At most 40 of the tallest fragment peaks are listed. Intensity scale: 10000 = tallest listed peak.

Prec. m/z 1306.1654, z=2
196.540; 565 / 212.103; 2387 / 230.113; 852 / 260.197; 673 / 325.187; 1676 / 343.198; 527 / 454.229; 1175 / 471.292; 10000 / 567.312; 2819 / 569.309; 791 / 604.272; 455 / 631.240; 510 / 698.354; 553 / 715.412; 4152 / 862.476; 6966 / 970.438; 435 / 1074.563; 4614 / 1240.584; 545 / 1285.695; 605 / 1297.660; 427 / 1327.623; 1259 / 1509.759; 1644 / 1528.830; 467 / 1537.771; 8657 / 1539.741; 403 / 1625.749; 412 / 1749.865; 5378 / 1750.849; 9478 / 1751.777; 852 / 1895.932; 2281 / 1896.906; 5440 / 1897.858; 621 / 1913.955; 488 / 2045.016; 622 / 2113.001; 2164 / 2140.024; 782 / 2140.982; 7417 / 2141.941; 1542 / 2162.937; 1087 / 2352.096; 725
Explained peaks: 260.20 y2 +IK, 471.29 y4 +PN, 715.41 y6 +PF, 862.48 y7 +F, 1074.56 y9 +PD, 1913.96 y17, 2045.02 y18 +M, 454.23 b4, 567.31 b5 +L, 698.35 b6 +M, 1240.58 b11, 1327.62 b12 +S, 1537.77 b14 +PL, 1749.87 b16 +PD, 1896.91 b17 +F, 2352.10 b21, 1895.93 y17-H2O, 1297.66 parent-NH3²⁺, 212.10 int(PN), 230.11 int(TQ), 325.19 int(PNI), 343.20 int(ITQ), 569.31 int(PFPNI), 604.27 int(PDFPF)
Interpretation: [-17.0265]-QITQLMGDVDRSPLPDFPFPNIK, 90%
Mods: cyclisation to pyroglutamate on the N-terminus
Chemical formula: C119H183N29O35S
Monoisotopic mass: 2610.3152 Da
Precursor error: +0.4 ppm
Intensity explained: 69%
Protein match: 2,3-bisphosphoglycerate-independent phosphoglycerate mutase (SMACR_03693, A0A8S9A4J1)
Protein's organism: Sordaria macrospora
Precursor neutral mass: 2610.316 Da
Stretches of unproven order: Q1-Q4, G7-R11, P13-L14, P15-D16, P18-F19, P20-N21, I22-K23

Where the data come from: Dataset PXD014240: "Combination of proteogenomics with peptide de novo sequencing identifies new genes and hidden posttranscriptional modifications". Source organism: Sordaria macrospora. Sample details: strain: R19027 (wild type); genotype: wild type; genome: PRJNA391581; material: mycelium; time: 7 days; medium: BMM liquid medium; method: trypsin digestion, pH 8. Proteins were proteolysed with trypsin.